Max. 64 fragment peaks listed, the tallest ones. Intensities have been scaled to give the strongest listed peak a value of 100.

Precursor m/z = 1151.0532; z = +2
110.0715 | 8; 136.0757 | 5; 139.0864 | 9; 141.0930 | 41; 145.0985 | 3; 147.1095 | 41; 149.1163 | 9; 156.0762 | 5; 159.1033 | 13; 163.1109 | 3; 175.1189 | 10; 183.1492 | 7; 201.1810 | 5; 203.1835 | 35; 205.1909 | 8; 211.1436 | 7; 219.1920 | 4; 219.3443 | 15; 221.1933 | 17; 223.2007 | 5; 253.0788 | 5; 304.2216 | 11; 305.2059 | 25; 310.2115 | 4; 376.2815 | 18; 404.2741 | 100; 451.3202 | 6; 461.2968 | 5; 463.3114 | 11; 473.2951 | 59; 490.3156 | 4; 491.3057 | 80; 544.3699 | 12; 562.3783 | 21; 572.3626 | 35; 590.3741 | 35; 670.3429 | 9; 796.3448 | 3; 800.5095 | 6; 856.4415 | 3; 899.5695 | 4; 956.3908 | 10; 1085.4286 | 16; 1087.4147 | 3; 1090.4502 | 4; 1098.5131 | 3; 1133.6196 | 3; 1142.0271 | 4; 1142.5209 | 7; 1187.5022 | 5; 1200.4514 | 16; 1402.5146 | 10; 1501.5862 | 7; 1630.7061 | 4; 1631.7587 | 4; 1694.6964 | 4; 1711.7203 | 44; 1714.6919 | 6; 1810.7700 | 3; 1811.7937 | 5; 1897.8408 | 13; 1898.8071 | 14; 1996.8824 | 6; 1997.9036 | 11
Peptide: (+304.21)-VSVPIVSDDEC(+57.02)RDAYGQS
Posterior probability: 99%
Not ruled out: -
Modified residues: an iTRAQ 8-plex tag on the N-terminus and carbamidomethylation on C11; Theoretical neutral mass: 2300.0897 Da; Intensity explained: 59%; Order not shown by the fragments: P4-I5, S7-D8, R12-Q17
Peaks accounted for: b1 404.2741, b2 491.3057, b2-18 473.2951, y15 1711.7203, b3 590.3741, b3-18 572.3626, a3 562.3783, a1 376.2815, y9 1085.4286, y10 1200.4514, y17 1897.8408, a2 463.3114, y12 1402.5146, y8 956.3908, internal PI 211.1436, y13 1501.5862, parent-17^2+ 1142.5209, internal PI-28 183.1492, b5 800.5095, Imm-Y 136.0757, y15-17 1694.6964, b6 899.5695, internal VPI 310.2115, parent-18^2+ 1142.0271, y16 1810.7700, y7 796.3448, b17^2+ 1098.5131

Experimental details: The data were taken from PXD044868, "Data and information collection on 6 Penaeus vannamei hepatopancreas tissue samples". Sample: Penaeus vannamei. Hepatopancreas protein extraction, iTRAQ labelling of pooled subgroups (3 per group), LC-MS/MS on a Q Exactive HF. Sample details: material: hepatopancreas; treatment: white spot syndrome virus infection; time: 12 h post infection. Digested with trypsin. Spectra were acquired on Q Exactive HF.